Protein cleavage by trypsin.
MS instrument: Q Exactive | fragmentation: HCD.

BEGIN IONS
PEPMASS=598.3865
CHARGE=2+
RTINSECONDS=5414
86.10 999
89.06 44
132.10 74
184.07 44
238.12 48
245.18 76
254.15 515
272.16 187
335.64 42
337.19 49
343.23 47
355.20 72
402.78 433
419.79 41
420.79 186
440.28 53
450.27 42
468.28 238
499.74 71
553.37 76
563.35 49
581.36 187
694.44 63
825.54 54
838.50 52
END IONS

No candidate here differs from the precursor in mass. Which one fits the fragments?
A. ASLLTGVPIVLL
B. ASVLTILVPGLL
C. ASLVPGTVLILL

Chosen: C (ASLVPGTVLILL). Matched ions (b and y): 3 for A, 3 for B and 6 for C.

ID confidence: firm
Labelled peaks: 132.10 (y1 +L), 245.18 (y2 +L), 825.54 (y8), 272.16 (b3 +ASL), 468.28 (b5 +VP), 838.50 (b9), 254.15 (b3-H2O), 450.27 (b5-H2O), 440.28 (a5), 355.20 (int. VPGT), 581.36 (int. PGTVLI), 86.10 (Imm-L/I)